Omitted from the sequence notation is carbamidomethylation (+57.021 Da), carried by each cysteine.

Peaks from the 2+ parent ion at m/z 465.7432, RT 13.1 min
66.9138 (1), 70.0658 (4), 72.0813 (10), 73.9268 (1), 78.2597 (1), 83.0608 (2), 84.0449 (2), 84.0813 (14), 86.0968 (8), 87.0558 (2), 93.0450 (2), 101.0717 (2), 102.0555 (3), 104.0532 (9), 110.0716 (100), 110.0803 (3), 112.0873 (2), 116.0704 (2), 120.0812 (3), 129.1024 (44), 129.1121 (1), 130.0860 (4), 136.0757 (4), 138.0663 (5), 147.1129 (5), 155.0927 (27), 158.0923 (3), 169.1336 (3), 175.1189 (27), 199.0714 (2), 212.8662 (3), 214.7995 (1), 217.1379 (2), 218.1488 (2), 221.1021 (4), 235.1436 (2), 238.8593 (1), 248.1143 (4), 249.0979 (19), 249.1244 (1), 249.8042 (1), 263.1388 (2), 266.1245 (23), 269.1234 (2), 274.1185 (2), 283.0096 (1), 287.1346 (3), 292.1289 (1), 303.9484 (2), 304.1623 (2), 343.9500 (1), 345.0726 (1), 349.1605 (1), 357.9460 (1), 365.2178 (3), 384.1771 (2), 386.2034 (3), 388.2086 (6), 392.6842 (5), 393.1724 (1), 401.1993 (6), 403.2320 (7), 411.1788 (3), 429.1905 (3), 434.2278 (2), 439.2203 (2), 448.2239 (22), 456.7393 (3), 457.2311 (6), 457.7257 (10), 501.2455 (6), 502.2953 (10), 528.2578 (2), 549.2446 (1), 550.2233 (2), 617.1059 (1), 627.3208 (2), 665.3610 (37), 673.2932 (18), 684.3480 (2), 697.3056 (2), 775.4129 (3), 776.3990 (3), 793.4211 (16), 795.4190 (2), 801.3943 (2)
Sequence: HQYVVER
Match probability: 0.99
Close rivals: none
Chemical formula: C41H63N13O12; Error: -0.1 ppm; Share of listed intensity explained: 56%; Cleavages seen: 6 of 6
Peaks accounted for: 72.0813 -> immonium V, 84.0449 -> immonium E-H2O, 101.0717 -> immonium Q, 102.0555 -> immonium E, 110.0716 -> immonium H, 112.0873 -> immonium R-NH3, 129.1121 -> immonium R, 136.0757 -> immonium Y, 158.0923 -> y1-NH3, 175.1189 -> y1, 235.1436 -> YV-CO internal, 248.1143 -> b2-H2O, 249.0979 -> b2-NH3, 263.1388 -> YV internal, 266.1245 -> b2, 287.1346 -> y2-NH3, 292.1289 -> QY internal, 304.1623 -> y2, 386.2034 -> y3-NH3, 388.2086 -> y6-H2O 2+, 401.1993 -> a3, 403.2320 -> y3, 411.1788 -> b3-H2O, 429.1905 -> b3, 456.7393 -> p-H2O 2+, 457.2311 -> p-NH3 2+, 502.2953 -> y4, 528.2578 -> b4, 627.3208 -> b5, 665.3610 -> y5, 775.4129 -> y6-H2O, 776.3990 -> y6-NH3, 793.4211 -> y6

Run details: Sampled organism(s): Mus musculus. Protease for the digest: trypsin. Instrument: Q Exactive HF, HCD.